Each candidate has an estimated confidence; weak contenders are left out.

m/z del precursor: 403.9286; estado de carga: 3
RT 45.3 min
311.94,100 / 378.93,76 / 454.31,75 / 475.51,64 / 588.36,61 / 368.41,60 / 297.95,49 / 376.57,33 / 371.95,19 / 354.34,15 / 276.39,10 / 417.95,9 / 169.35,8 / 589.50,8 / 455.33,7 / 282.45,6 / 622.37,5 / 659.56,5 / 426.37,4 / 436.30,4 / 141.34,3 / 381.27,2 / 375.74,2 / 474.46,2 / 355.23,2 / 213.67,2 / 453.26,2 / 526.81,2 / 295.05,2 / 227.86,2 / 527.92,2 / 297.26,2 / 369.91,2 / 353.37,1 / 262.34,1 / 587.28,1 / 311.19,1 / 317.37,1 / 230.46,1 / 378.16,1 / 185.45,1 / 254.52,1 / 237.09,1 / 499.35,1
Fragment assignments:
376.57	y1+ +K(tmt)
475.51	y2+ +V
588.36	y3+ +I
659.56	y4+ +A
378.93	y5++ +P
454.31	b2+ +(tmt)-SH
276.39	b3++ +P
622.37	b4+ +A
311.94	b4++
368.41	b5++ +I
417.95	b6++ +V
436.30	b2-H2O+
426.37	a2+
455.33	b2+ isotope
589.50	y3+ isotope
Matches:
#1 (tmt)-SHPAIVK(tmt) (99%)
Molecular formula: C50[13C]8H98N12[15N]2O13; Monoisotopic mass: 1208.7647 Da; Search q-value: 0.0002; Protein's organism: Paratrimastix pyriformis; Order not shown by the fragments: S1-H2

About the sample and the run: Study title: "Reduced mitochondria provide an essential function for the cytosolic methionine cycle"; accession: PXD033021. The analysed material came from Paratrimastix pyriformis. Recorded for this sample: material: cells; tmt channels: differential centrifugation subcellular fractions (LOPIT). The peptides result from digestion with trypsin. Note that the data were acquired on Orbitrap Fusion with CID fragmentation. Expect fragment mass errors of up to 0.5 m/z.